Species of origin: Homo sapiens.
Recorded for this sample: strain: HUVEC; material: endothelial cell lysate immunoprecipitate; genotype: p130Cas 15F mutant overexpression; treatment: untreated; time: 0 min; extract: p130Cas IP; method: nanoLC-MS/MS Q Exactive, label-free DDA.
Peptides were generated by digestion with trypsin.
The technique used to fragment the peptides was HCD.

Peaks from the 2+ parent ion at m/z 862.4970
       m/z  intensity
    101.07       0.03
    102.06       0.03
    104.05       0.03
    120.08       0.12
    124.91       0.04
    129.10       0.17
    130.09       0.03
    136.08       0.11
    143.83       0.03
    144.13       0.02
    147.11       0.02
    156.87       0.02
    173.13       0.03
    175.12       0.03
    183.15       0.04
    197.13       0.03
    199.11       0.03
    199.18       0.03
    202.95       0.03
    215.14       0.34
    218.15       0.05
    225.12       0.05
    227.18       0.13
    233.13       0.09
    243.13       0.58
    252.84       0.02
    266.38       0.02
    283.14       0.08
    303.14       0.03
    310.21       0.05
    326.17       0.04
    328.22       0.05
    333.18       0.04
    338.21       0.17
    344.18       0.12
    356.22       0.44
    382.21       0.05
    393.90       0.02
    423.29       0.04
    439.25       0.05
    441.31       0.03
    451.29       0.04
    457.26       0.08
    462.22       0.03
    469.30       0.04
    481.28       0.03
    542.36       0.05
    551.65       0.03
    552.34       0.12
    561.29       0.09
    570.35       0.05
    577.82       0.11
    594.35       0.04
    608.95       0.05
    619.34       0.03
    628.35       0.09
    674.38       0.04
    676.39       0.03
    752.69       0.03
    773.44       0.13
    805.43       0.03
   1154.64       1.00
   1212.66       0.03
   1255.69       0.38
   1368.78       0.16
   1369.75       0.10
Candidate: Q(+0.98)LLLTPNAVVIVEDAK (prob. 0.99)
Modifications: deamidation on Q1
Molecular formula: C78H134N18O25
Calculated monoisotopic mass: 1722.9768 Da
Matched intensity: 76%
Bonds covered: 11 of 15
Protein's organism: Homo sapiens
Neutral mass: 1722.979 Da
Residues whose order the peaks leave open: Q1-L2, P6-V9
Fragment matches: 1154.64 y11, 243.13 b2, 356.22 b3, 1255.69 y12, 215.14 a2, 129.10 y1-H2O, 338.21 b3-H2O, 1368.78 y13, 227.18 internal LL, 773.44 y7, 552.34 b5-H2O, 577.82 y11++, 628.35 y12++, 561.29 y5, 283.14 internal PNA, 570.35 b5, 382.21 internal PNAV, 218.15 y2, 225.12 b2-H2O, 328.22 a3, 542.36 a5, 469.30 b4, 451.29 b4-H2O, 674.38 y6, 333.18 y3, 441.31 a4, 481.28 internal PNAVV, 619.34 y12-H2O++, 462.22 y4, 102.06 a1, 199.18 internal LL-CO, 199.11 internal TP, 130.09 y1-NH3, 147.11 y1